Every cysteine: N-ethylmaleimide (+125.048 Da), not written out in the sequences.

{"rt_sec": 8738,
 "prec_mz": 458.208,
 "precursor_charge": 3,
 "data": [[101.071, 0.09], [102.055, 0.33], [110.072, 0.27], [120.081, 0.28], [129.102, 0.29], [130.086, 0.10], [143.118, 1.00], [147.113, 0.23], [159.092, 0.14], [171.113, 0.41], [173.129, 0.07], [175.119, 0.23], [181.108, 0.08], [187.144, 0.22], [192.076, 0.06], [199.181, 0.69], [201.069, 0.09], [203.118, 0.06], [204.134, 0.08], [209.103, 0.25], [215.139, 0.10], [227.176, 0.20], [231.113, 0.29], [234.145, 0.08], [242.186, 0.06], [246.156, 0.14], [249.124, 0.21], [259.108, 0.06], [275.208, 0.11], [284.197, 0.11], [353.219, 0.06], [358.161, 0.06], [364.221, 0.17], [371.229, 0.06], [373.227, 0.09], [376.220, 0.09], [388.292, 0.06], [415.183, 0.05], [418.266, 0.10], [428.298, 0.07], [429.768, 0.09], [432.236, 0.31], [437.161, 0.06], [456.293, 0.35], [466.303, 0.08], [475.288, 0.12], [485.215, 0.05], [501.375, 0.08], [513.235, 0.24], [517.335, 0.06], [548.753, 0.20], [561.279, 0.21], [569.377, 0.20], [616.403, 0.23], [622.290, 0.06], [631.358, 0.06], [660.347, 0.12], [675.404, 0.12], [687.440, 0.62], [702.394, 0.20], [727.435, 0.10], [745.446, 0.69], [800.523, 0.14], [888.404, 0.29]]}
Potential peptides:
  (+42.01)-SFAHCVEWAR: 85%
Theoretical neutral mass: 1371.6030 Da
Intensity explained: 27%
From protein: E1 ubiquitin-activating enzyme (Uba1, Q8T0L3)
Residues: 837-846
Species: Drosophila melanogaster
Precursor neutral mass: 1371.602 Da
Residues the ladder does not order: none
Matched peaks:
102.055	a1+
110.072	immonium H
120.081	immonium F
159.092	immonium W
175.119	y1+
246.156	y2+
249.124	a2+
259.108	b2-H2O+
432.236	y3+
437.161	internal-AHC
485.215	b4+
513.235	y7++
548.753	y8++
561.279	y4+
622.290	y9++
660.347	y5+
888.404	y6+

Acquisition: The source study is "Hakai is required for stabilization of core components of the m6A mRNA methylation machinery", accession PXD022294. Sample species: Drosophila melanogaster. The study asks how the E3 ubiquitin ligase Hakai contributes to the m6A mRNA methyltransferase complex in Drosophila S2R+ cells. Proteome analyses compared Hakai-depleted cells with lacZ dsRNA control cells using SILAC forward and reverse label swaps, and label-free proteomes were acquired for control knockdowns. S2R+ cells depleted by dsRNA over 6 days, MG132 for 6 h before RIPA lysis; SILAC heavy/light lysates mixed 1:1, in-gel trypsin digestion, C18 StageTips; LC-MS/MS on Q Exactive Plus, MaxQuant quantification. The sample: strain: S2R+; material: cells; genotype: control knockdown (lacZ dsRNA). The protease here was trypsin. Which instrument and fragmentation? Q Exactive Plus and HCD.